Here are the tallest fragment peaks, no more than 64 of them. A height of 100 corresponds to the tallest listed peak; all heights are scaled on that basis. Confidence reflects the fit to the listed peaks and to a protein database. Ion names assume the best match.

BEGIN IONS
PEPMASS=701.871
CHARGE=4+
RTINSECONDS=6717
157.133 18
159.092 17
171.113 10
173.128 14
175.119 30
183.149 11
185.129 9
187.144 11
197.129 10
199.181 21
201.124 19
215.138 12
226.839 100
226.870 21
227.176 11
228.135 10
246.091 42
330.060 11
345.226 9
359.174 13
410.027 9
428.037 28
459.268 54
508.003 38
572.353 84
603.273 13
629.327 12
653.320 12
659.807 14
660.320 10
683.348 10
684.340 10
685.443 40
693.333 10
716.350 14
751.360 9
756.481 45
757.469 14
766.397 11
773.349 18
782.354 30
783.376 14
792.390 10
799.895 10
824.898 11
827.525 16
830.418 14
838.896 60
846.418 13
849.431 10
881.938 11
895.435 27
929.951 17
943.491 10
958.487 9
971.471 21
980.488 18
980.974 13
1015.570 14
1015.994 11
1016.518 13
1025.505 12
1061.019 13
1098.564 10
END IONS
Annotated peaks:
157.13: internal-AI-CO
171.11: internal-GL
173.13: internal-IS-CO
175.12: y1
185.13: internal-AI
197.13: internal-PV
199.18: internal-II-CO
201.12: internal-IS
227.18: internal-II
228.14: internal-NI
246.09: b2
345.23: y3
359.17: b3
459.27: y4
572.35: y5
685.44: y6
756.48: y7
773.35: b14-H2O++
782.35: b14++
838.90: b15++
895.44: b16++
929.95: b17-H2O++
980.49: b18-H2O++
980.97: b18-NH3++
1015.99: b19-H2O++
Proposed peptide: MNIPVFHDDQHGTAIISTAAILNGLR - probable, 90%
Molecular formula: C123H198N36O37S; Calculated monoisotopic mass: 2803.4439 Da; Cleavages seen: 11 of 25; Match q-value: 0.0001; Protein: NADP-dependent malic enzyme (maeB, P76558); Position in protein: 154-179

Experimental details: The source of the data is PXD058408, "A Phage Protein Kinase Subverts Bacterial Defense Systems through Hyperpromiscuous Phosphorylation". Derived from Escherichia coli. The sample was digested using trypsin. Ion dissociation was performed by HCD.